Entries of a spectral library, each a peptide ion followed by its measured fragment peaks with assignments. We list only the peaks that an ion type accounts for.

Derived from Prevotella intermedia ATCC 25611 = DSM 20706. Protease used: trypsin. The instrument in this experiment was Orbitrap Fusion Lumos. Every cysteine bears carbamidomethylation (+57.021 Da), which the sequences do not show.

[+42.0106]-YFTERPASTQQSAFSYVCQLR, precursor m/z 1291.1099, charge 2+
[1282.106,100] precursor-H2O++, [1842.879,71] y16, [999.995,50] y17++, [739.342,44] b5, [175.119,43] y1, [325.155,23] a2, [559.267,22] y4-NH3, [1230.592,20] y10,
[1188.573,20] y20++, [991.484,17] y17-NH3++, [1143.562,16] y9, [576.293,16] y4, [925.455,15] y7, [1674.789,15] y14, [1064.517,14] y18++, [353.150,14] b2,
[289.097,14] internal CQ, [1358.651,13] y11, [178.086,13] a1, [335.140,13] b2-H2O, [1486.710,13] y12, [711.343,12] a5, [1072.526,12] y8, [1351.632,12] b11,
[1223.577,12] b10, [1509.694,12] b13, [1656.769,11] b14, [838.425,10] y6, [722.316,10] b5-NH3, [1587.763,10] y13, [136.076,10] imm Y, [921.942,9] y16++,
[1743.798,9] b15, [436.187,9] b3-H2O, [454.198,8] b3, [1438.658,8] b12, [416.262,8] y3, [1628.768,8] a14, [1906.869,8] b16, [271.177,7] y2-NH3,
[402.180,7] internal CQL, [399.236,7] y3-NH3, [675.363,7] y5, [231.098,7] internal TE, [994.463,7] b8, [907.438,6] b7, [719.831,6] b12++, [721.325,6] b5-H2O,
[1825.861,6] y16-NH3, [710.828,6] b12-H2O++, [288.204,6] y2, [746.346,5] b13-H2O++, [388.166,5] internal VCQ, [1324.631,5] a11 13C, [1323.630,5] a11, [1095.507,5] b9,
[1341.629,4] y11-NH3, [158.092,4] y1-NH3, [1055.505,4] y8-NH3, [1981.952,4] y17-NH3, [1481.695,4] a13, [1824.858,4] y16-H2O, [1115.038,4] y19++, [112.087,4] imm R-NH3,
[120.081,4] imm F, [260.107,4] internal VC
Match probability: 90%

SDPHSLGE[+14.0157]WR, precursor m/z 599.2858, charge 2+
[761.394,100] y6, [235.119,65] internal PH, [498.758,64] y8++ 13C, [498.257,59] y8++, [449.730,44] y7++, [674.362,24] y5, [489.753,24] y8-H2O++ 13C, [489.252,22] y8-H2O++,
[561.278,22] y4, [898.453,20] y7, [207.124,14] internal PH-CO, [441.227,14] y7-H2O++ 13C, [110.071,13] imm H, [440.725,13] y7-H2O++, [743.384,12] y6-H2O, [175.119,9] y1,
[409.183,7] a4, [437.178,6] b4, [995.506,6] y8, [322.151,5] internal PHS, [225.098,5] internal HS, [344.172,5] y2-NH3, [203.066,3] b2, [175.071,3] a2,
[524.210,3] b5, [159.092,2] imm W, [361.198,2] y2, [158.092,2] y1-NH3, [504.256,2] y3, [86.096,2] imm L/I, [282.108,2] b3-H2O, [300.119,2] b3,
[590.282,2] precursor-H2O++, [880.441,2] y7-H2O, [506.200,2] b5-H2O, [304.141,2] internal PHS-H2O, [635.317,1] internal PHSLGE[+14.0157], [492.257,1] internal PHSLG, [419.167,1] b4-H2O
Match probability: 90%